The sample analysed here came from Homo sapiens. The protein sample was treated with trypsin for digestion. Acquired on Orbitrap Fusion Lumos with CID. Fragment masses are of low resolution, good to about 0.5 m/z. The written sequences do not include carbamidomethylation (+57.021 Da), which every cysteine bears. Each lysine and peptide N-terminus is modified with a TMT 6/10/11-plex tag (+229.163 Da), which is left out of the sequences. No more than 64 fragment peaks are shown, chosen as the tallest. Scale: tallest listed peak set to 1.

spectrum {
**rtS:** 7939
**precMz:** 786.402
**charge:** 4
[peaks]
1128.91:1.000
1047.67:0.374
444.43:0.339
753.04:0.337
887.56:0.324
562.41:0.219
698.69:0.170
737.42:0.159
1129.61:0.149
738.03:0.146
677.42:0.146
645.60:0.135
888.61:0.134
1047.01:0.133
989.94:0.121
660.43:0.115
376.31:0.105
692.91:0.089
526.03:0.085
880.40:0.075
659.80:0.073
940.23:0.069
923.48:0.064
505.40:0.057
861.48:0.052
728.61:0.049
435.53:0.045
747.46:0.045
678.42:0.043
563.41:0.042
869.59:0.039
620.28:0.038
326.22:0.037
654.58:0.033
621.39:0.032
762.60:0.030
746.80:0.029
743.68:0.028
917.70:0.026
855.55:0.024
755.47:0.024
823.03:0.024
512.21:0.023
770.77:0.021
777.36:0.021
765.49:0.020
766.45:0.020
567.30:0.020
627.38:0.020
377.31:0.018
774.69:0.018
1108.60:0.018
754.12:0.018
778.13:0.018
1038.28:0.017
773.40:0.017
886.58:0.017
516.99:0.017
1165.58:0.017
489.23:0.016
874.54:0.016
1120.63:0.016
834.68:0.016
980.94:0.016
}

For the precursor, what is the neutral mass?
3141.579 Da, i.e. (m/z − 1.00728) × 4.

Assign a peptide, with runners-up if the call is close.
FNIDGNNERPSPPPNVDYPLDGEK (near certain)

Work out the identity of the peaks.
1128.91 b18^2, 444.43 y6^2, 887.56 y6, 562.41 y3, 737.42 b11^2, 677.42 y4, 645.60 b9^2, 888.61 y6 M+1, 1047.01 b17^2, 989.94 b16^2, 660.43 y4-NH3, 376.31 y1, 526.03 y7^2, 940.23 b15^2, 505.40 y2, 678.42 y4 M+1, 563.41 y3 M+1, 869.59 y6-H2O